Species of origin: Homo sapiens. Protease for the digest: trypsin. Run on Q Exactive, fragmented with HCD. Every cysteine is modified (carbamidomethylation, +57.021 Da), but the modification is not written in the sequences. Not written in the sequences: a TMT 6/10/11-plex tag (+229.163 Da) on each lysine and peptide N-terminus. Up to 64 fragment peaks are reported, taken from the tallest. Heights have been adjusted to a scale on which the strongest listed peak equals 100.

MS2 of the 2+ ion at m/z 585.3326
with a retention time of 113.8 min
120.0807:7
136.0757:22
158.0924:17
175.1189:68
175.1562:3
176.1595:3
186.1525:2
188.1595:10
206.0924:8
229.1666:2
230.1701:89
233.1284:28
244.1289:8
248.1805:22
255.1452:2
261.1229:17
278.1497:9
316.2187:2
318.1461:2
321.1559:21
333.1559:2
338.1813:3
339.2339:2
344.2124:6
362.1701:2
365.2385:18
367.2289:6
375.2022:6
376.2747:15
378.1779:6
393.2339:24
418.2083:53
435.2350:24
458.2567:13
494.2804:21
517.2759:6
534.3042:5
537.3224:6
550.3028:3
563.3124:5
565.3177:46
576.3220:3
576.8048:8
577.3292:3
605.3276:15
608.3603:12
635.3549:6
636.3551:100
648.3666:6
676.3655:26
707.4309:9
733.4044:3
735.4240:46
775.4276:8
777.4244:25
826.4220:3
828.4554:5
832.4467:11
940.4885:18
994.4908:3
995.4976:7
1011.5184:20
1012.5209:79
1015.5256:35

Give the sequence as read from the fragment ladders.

For precursor m/z 585.3326 and charge 2+: neutral mass 1168.651 Da.

The y ladder begins at 19.018 (water plus a proton) and is read from the C-terminus:
y1 175.1189: +156.1011 = R
y2 338.1813: +163.0624 = Y
y3 435.2350: +97.0537 = P
y4 534.3042: +99.0692 = V
y 777.4244: +243.1202 = a gap, perhaps G + W, or R + S
Beyond the last y ion, up to the whole peptide (MH+): 392.23 = Y with the terminal +229.16

Start at 1.007 (a proton) and follow the b series from the N-terminus:
b1 393.2339: +392.2266 = Y with the terminal +229.16
b2 494.2804: +101.0465 = T
b3 565.3177: +71.0373 = A
b4 636.3551: +71.0374 = A
b5 735.4240: +99.0689 = V
MH+ less water exceeds the last b ion by 416.22, corresponding to a gap of unknown composition

Answer: the peptide is YTAAVPYR, with calculated mass 1168.644 Da.

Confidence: fairly high, 90%
Fragment ions:
* 136.08 = Y immonium
* 158.09 = y1-NH3
* 175.12 = y1
* 230.17 = tag ion
* 233.13 = int(PY-CO)
* 244.13 = int(TAA)
* 261.12 = int(PY)
* 321.16 = y2-NH3
* 338.18 = y2
* 365.24 = a1
* 393.23 = b1
* 418.21 = y3-NH3
* 435.24 = y3
* 494.28 = b2
* 517.28 = y4-NH3
* 534.30 = y4
* 537.32 = a3
* 565.32 = b3
* 576.32 = p-H2O^2+
* 608.36 = a4
* 636.36 = b4
* 707.43 = a5
* 735.42 = b5
* 777.42 = y7